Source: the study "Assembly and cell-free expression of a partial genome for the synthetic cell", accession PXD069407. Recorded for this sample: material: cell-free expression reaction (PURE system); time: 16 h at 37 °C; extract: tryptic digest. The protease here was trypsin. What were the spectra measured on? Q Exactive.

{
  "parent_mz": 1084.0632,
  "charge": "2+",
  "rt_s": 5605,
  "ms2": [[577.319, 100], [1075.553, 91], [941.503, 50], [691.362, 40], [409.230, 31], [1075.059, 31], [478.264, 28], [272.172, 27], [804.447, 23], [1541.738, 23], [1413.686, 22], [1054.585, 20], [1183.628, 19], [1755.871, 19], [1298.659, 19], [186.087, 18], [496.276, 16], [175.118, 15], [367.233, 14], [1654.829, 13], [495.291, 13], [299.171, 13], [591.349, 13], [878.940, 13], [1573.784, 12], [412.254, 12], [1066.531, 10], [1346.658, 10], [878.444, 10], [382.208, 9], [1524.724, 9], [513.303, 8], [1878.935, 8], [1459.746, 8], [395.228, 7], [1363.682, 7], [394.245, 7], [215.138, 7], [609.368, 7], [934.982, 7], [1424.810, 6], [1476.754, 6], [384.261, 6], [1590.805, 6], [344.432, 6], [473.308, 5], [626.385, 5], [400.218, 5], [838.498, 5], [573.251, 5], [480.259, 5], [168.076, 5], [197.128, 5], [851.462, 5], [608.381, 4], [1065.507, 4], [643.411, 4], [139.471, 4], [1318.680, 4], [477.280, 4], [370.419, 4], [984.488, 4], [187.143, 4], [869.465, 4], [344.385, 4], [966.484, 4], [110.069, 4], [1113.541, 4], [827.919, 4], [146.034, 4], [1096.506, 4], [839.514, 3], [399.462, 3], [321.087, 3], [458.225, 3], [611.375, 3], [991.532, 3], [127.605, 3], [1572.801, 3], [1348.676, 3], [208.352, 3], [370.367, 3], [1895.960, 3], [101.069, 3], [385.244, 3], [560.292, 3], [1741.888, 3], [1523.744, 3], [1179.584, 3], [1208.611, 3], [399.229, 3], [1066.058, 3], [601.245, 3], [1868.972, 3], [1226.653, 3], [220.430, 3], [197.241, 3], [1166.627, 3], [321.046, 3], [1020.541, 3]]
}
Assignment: QGLITLQDDELHINPVHS(-h2o)R
Estimated probability: 85%
Next best: something unlisted - 15%
PTMs: dehydration on S18 | Chemical formula: C94H151N29O30 | Calculated mass: 2166.1182 Da | Precursor error: -2.9 ppm | Share of listed intensity explained: 73% | Protein match: Glycerol-3-phosphate acyltransferase (plsB, P58130) | Observed mass: 2166.112 Da | Residues whose order the peaks leave open: Q1-G2, P15-S18
Interpreted peaks: [(101.07, "a1"), (110.07, "imm H"), (168.08, "b2-18"), (175.12, "y1"), (186.09, "b2"), (187.14, "int(IT-28)"), (197.13, "int(PV)"), (215.14, "int(IT)"), (299.17, "b3"), (384.26, "a4"), (385.24, "int(GLIT)"), (394.25, "b4-18"), (395.23, "b4-17"), (412.25, "b4"), (458.23, "int(TLQD)"), (495.29, "b5-18"), (496.28, "b5-17"), (513.30, "b5"), (560.29, "y5-17"), (577.32, "y5"), (608.38, "b6-18"), (626.39, "b6"), (691.36, "y6"), (804.45, "y7"), (827.92, "y14^2"), (851.46, "b8-18"), (869.47, "b8"), (878.44, "y15^2"), (878.94, "y15^2 13C"), (934.98, "y16^2"), (941.50, "y8"), (966.48, "b9-18"), (984.49, "b9"), (991.53, "y17^2"), (1054.59, "y9"), (1075.06, "parent-18^2"), (1075.55, "parent-17^2"), (1096.51, "b10-17"), (1113.54, "b10"), (1183.63, "y10"), (1208.61, "b11-18"), (1298.66, "y11"), (1346.66, "b12-17"), (1363.68, "b12"), (1413.69, "y12"), (1459.75, "b13-17"), (1476.75, "b13"), (1523.74, "y13-18"), (1524.72, "y13-17"), (1541.74, "y13"), (1572.80, "b14-18"), (1573.78, "b14-17"), (1590.81, "b14"), (1654.83, "y14"), (1755.87, "y15"), (1868.97, "y16")]